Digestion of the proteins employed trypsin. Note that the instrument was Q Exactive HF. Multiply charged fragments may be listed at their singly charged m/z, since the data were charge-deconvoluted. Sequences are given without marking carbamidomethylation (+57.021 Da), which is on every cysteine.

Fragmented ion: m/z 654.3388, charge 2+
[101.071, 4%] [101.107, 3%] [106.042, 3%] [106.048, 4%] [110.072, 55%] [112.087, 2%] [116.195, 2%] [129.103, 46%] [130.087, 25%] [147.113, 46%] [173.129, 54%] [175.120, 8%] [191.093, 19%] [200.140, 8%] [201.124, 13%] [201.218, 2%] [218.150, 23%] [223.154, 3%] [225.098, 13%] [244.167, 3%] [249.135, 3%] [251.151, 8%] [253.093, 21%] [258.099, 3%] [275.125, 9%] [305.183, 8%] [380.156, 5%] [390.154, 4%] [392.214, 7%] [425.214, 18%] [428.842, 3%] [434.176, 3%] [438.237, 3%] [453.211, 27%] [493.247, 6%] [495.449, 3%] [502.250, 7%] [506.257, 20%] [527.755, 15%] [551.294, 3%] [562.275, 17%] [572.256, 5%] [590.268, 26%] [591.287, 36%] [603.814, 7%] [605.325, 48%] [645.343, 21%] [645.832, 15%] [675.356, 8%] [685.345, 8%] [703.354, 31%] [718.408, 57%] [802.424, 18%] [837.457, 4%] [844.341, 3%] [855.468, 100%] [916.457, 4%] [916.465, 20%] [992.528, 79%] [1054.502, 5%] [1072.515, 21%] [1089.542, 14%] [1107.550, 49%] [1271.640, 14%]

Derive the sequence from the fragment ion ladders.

The neutral mass of the precursor (m/z 654.3388, 2+) is 1306.663 Da.

Stepping through the y ions from the C-terminus, beginning from water plus a proton (19.018):
y1 147.113: +128.095 = K
y2 218.150: +71.037 = A
y3 305.183: +87.033 = S
y4 392.214: +87.031 = S
y5 506.257: +114.043 = N
y6 605.325: +99.068 = V
y7 718.408: +113.083 = L/I
y8 855.468: +137.060 = H
y9 992.528: +137.060 = H
y10 1107.550: +115.022 = D
Delta (MH+ - last y): 200.12 = possibly L/I + S, or T + V

b ions in order from the N-terminus, measured from a proton (1.007):
b2 201.124: +200.117 = possibly L/I + S, or T + V
b4 453.211: +252.087 = possibly D + H
b5 590.268: +137.057 = H
b6 703.354: +113.086 = L/I
b7 802.424: +99.070 = V
b8 916.465: +114.041 = N

The steps fix <gap 200.117>DHHLVNSSAK, where a mass stands for residues that they leave open. L stands for leucine or isoleucine, which have the same mass.

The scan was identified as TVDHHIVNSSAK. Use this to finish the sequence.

200.117 Da is TV, whose residues add up to 200.116.
The peptide's calculated mass is 1306.663 Da.

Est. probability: 99%
Fragment assignments: y8 at 855.47, y9 at 992.53, y7 at 718.41, immonium H at 110.07, a2 at 173.13, y10 at 1107.55, y6 at 605.33, y1-H2O at 129.10, y1 at 147.11, b6 at 703.35, b4 at 453.21, b5 at 590.27, y1-NH3 at 130.09, y2 at 218.15, internal DH at 253.09, b10-H2O at 1072.52, b8 at 916.47, y5 at 506.26, a4 at 425.21, b7 at 802.42, a5 at 562.28, precursor-NH3++ at 645.83, y10-H2O at 1089.54, internal DH-CO at 225.10, b2 at 201.12, internal HH at 275.13, y2-H2O at 200.14, a6 at 675.36, y3 at 305.18, internal HI at 251.15, b6-H2O at 685.35, b9++ at 502.25, y4 at 392.21, y11++ at 603.81, b9-H2O++ at 493.25, b5-H2O at 572.26, internal DHH at 390.15, y8-H2O at 837.46, internal HI-CO at 223.15, immonium K at 101.11